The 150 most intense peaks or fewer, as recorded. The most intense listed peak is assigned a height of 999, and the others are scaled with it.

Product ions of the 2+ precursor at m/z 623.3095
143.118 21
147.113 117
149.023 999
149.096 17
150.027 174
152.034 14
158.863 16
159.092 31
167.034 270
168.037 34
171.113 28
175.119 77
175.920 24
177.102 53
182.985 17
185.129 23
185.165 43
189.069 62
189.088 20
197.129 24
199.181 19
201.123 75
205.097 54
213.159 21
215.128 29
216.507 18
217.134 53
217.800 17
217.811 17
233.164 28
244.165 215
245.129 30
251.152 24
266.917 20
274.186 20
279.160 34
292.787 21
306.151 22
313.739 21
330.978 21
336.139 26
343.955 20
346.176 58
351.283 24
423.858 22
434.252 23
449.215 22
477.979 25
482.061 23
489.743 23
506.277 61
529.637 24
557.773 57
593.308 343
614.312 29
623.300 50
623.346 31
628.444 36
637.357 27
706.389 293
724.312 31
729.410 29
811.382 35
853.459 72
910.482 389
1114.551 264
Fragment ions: 175.119 y1; 189.069 b2; 336.139 b3; 506.277 y4; 593.308 y5; 706.389 y6; 853.459 y7; 910.482 y8
Peptide: MGFGFISMISR
Estimated confidence: 99%
Modifications: none | Formula: C56H88N14O14S2 | Mass error: -0.1 ppm | Bond coverage: 7 of 10 | Precursor neutral mass: 1244.604 Da

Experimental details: Organism of origin: Mus musculus. Sample conditions: material: RNA pull-down eluate from differentiated neuronal cell lysate; extract: desthiobiotinylated RNA affinity purification. Proteolysis: trypsin. Measured on Q Exactive HF. These are deconvoluted peaks, so an ion of higher charge, the precursor included, can appear at its 1+ m/z.